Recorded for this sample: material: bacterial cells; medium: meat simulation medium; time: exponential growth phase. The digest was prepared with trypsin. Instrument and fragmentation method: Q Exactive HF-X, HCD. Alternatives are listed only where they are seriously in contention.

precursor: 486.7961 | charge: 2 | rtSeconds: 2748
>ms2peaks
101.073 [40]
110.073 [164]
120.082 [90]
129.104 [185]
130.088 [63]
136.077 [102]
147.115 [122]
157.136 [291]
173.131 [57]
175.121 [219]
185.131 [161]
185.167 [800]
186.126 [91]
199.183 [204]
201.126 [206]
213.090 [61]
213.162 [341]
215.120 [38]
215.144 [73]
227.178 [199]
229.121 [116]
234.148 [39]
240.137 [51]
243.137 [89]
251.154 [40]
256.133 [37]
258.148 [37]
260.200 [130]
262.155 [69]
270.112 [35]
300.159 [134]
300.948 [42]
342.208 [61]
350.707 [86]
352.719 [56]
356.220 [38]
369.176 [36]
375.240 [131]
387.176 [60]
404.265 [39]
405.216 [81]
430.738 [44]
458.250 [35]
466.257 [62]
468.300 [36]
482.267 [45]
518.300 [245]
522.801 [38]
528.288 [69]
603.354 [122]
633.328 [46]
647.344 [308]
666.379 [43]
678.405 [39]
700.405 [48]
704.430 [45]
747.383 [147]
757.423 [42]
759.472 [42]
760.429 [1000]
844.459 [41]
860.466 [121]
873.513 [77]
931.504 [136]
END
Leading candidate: VILEITER (prob. 99%)
Formula: C43H77N11O14
Calculated mass: 971.5651 Da
Precursor error: +12.8 ppm
Explained intensity: 40%
Bond coverage: 6 of 7
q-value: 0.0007
Taxon: Leuconostoc gasicomitatum
Neutral mass: 971.578 Da
Order taken from the database: T6-E7
Peak assignments: y1+ 175.121, a2+ 185.167, b2+ 213.162, internal ILE 356.220, y3+ 405.216, y4+ 518.300, y5+ 647.344, y6+ 760.429, y7+ 873.513
Probable co-eluting peptide: EKEILSGPDILSR (3+), giving b2+ 258.148, y2+ 262.155, y3+ 375.240, y5+ 603.354, y6+ 700.405, b7+ 757.423, y8+ 844.459